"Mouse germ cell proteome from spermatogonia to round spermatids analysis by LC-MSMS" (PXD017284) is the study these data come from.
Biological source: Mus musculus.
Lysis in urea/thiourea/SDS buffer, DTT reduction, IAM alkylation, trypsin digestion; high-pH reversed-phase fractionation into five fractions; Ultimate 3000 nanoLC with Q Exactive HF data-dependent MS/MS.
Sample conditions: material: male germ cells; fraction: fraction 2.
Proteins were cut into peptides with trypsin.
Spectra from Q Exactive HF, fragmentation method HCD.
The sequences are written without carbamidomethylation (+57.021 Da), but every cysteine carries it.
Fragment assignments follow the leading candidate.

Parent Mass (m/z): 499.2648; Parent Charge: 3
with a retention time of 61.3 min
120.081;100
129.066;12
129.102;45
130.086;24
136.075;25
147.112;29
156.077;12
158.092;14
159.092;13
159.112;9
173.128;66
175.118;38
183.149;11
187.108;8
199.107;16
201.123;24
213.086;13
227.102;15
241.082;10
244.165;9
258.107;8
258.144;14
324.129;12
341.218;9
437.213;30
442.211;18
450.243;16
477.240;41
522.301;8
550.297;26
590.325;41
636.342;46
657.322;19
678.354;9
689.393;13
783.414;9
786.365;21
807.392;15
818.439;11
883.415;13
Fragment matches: 175.118 (y1), 477.240 (y4), 590.325 (y5), 689.393 (y6), 818.439 (y7), 324.129 (b3), 437.213 (b4), 550.297 (b5), 678.354 (b6), 807.392 (b7), 158.092 (y1-NH3), 522.301 (a5)
Call: HN[Deamidated]ALIQEVISQSR (almost certain, 98%)
Molecular formula: C63H106N20O22
Theoretical neutral mass: 1494.7791 Da
Precursor mass error: -4.3 ppm
Share of listed intensity explained: 30%
Bonds covered: 8 of 12
Protein: Cullin-2 (Cul2, Q9D4H8)
Position in protein: 696-708
Species: Mus musculus
Observed mass: 1494.773 Da